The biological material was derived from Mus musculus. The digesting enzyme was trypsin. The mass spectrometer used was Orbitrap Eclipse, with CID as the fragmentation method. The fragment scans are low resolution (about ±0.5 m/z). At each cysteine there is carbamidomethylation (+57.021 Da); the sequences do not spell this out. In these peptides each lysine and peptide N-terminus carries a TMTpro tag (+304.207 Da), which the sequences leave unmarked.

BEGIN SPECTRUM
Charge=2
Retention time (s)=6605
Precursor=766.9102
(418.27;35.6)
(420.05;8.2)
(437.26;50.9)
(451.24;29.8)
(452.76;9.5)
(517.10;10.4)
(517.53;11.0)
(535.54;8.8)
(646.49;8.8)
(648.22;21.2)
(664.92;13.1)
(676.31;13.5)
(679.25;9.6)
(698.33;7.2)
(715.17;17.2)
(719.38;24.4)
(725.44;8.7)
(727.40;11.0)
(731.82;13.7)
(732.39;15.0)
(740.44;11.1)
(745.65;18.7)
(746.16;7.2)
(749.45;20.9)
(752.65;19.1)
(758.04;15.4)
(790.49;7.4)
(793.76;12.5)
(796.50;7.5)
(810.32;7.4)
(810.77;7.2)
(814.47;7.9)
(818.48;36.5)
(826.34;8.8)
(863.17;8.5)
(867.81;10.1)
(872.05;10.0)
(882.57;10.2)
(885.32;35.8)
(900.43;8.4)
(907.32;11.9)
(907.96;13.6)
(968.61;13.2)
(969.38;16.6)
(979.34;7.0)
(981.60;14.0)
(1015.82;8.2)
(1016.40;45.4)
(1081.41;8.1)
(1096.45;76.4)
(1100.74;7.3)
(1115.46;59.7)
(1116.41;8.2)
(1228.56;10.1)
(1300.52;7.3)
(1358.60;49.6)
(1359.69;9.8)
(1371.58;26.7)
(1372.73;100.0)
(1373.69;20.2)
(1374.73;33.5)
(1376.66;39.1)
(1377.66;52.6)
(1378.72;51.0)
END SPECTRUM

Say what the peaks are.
{"418.27": "b1", "437.26": "y3", "648.22": "b3", "698.33": "y5-NH3", "715.17": "y5", "719.38": "b4", "758.04": "precursor-H2O^2", "790.49": "a5", "814.47": "y6", "818.48": "b5", "885.32": "y7", "981.60": "b6", "1016.40": "y8", "1096.45": "b7", "1115.46": "y9", "1116.41": "y9 isotope", "1358.60": "b9", "1359.69": "b9 isotope"}

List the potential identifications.
LVMAVYDFDR
Conf.: high

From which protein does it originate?
Synaptotagmin-5 (Syt5, Q9R0N5), residues 191 to 200 (not unique: other genes encoding it, 1).

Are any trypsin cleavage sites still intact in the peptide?
It has none.